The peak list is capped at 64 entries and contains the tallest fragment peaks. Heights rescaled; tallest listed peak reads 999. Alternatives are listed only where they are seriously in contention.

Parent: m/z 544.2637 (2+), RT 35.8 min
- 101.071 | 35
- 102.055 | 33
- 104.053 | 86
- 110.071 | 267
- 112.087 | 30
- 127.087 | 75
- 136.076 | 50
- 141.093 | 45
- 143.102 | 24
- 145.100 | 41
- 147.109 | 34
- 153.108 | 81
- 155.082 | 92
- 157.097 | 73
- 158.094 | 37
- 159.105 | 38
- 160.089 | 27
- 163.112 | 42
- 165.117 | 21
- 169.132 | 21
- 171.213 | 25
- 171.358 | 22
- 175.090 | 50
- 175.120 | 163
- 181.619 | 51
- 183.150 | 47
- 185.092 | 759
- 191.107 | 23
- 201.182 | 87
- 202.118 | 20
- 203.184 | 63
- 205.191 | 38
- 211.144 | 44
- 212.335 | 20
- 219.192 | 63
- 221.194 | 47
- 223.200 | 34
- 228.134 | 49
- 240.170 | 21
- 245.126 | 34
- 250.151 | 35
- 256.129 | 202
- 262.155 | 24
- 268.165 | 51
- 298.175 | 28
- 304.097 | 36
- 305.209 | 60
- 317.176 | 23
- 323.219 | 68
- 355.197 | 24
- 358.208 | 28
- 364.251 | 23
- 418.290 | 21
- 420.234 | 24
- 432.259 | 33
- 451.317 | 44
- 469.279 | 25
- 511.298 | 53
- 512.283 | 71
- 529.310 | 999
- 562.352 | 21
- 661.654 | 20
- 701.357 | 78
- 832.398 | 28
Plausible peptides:
* [Acetyl]-AAAMGDPGLSR, confident, 99%
Chemical formula: C44H74N14O16S
Mass error: +0.0 ppm
Matched intensity: 62%
Species: Capra hircus
Peaks accounted for: 175.12: y1 | 432.26: y4 | 529.31: y5 | 701.36: y7 | 832.40: y8 | 185.09: b2 | 256.13: b3 | 158.09: y1-NH3 | 245.13: y2-NH3 | 358.21: y3-NH3 | 511.30: y5-H2O | 512.28: y5-NH3 | 157.10: a2 | 228.13: a3 | 127.09: internal PG-CO | 155.08: internal PG | 268.17: internal PGL | 304.10: internal MGD | 355.20: internal PGLS | 104.05: imm M | 112.09: imm R-NH3

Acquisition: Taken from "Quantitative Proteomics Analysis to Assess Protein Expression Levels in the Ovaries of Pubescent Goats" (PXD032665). The sample analysed here came from Capra hircus. Sample conditions: strain: Anhui white goat; material: ovary; itraq mix: prepubertal and pubertal ovaries. The proteins were cleaved with trypsin. Mass spectrometer: Q Exactive HF.